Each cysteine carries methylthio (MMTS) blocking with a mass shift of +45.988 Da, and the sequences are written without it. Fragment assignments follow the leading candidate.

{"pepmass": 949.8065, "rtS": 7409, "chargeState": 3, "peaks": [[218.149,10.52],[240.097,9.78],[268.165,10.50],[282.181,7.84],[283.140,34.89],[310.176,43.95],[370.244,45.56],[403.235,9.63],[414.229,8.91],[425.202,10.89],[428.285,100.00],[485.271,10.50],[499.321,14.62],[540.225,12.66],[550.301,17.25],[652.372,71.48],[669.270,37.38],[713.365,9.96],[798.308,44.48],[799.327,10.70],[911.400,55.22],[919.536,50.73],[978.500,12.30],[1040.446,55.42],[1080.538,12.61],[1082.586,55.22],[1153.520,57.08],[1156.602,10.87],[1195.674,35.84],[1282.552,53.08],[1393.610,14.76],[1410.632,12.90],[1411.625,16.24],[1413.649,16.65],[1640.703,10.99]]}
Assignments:
310.176	y2 +YK
425.202	y3 +D
540.225	y4 +D
669.270	y5 +E
798.308	y6 +E
911.400	y7 +L
1040.446	y8 +E
1153.520	y9 +L
1282.552	y10 +E
1410.632	y11 +Q
370.244	b4
652.372	b7 +PGQ
919.536	b10 +PGL
1082.586	b11 +Y
1195.674	b12 +I
1393.610	y11-NH3
282.181	b3-NH3
268.165	int PGL
283.140	int PGQ
1411.625	y11+i
Leading candidate: KLGAPGQPGLYINQQELELEEDDYK
ID confidence: 99%
Precursor error: +0.1 ppm; Intensity explained: 73%; Bond coverage: 15 of 24

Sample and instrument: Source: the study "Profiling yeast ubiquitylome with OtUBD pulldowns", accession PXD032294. Biological source: Saccharomyces cerevisiae. The proteins had been digested by trypsin. Acquisition was done on Q Exactive.